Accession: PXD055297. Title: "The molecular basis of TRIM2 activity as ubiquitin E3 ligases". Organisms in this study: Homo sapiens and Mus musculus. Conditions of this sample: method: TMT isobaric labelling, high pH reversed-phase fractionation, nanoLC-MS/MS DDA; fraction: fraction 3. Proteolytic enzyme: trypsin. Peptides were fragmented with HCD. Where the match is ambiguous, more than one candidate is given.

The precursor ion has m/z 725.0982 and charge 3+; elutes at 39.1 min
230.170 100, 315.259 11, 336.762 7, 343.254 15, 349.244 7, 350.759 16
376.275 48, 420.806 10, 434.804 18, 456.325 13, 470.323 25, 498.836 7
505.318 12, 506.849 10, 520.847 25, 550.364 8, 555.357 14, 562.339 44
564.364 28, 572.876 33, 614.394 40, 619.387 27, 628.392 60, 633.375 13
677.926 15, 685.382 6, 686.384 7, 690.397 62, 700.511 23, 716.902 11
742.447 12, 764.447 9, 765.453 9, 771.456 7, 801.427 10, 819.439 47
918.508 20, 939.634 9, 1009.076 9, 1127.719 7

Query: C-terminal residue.
Lysine (K)

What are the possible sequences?
  [+229.1629]-IK[+229.1629]PAATSQVEGAGEK[+229.1629] | secure

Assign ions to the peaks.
{"230.170": "tag ion", "315.259": "a(1)", "343.254": "b(1)", "350.759": "b(2)++", "376.275": "y(1)", "434.804": "b(4)++", "470.323": "b(5)++", "505.318": "y(2)", "520.847": "b(6)++", "555.357": "b(7)-H2O++", "562.339": "y(3)", "564.364": "b(7)++", "619.387": "b(8)-H2O++", "628.392": "b(8)++", "633.375": "y(4)", "677.926": "b(9)++", "690.397": "y(5)", "700.511": "b(2)", "742.447": "b(10)++", "801.427": "y(6)-H2O", "819.439": "y(6)", "918.508": "y(7)", "939.634": "b(5)", "1127.719": "b(7)"}

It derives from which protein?
Zinc finger protein 512 (Znf512, Q69Z99, Mus musculus), residues 83 to 97 (other genes whose proteins hold it: 1).